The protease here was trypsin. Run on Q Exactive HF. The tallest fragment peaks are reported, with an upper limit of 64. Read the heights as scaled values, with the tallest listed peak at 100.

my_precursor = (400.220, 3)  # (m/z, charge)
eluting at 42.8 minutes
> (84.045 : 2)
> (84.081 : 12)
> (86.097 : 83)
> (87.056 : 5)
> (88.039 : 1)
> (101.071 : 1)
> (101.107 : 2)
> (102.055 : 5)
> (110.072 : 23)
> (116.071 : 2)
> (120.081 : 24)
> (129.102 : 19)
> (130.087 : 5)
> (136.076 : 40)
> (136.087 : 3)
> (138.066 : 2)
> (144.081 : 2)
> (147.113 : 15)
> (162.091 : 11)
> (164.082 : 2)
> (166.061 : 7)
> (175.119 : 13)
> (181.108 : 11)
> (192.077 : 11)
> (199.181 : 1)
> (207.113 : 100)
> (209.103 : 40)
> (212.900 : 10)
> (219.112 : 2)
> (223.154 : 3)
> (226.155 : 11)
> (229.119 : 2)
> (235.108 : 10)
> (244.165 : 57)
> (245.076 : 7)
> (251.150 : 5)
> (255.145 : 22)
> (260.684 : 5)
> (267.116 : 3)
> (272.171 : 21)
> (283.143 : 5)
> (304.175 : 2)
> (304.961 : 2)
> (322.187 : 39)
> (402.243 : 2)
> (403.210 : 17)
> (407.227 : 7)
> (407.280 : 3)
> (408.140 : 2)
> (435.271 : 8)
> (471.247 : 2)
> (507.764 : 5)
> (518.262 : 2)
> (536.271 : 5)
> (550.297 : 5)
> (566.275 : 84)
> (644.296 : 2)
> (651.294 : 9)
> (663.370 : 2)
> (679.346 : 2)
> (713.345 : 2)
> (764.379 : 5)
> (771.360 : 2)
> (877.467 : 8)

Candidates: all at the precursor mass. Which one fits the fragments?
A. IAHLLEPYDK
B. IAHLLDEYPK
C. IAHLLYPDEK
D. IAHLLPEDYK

Option B. Matched b and y ion counts: 7 for A, 10 for B, 7 for C and 7 for D.

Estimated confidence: confident, 99%
Interpreted peaks: immonium E-18 at 84.045; immonium K-17 at 84.081; immonium L/I at 86.097; immonium D at 88.039; immonium K at 101.107; immonium E at 102.055; immonium H at 110.072; y1-18 at 129.102; y1-17 at 130.087; immonium Y at 136.076; y1 at 147.113; y2-18 at 226.155; y2 at 244.165; b3-18 at 304.175; b3 at 322.187; y3 at 407.227; internal DEY at 408.140; b4 at 435.271; internal LLDE at 471.247; y8^2 at 507.764; y4-18 at 518.262; y4 at 536.271; y5 at 651.294; y6 at 764.379; y7 at 877.467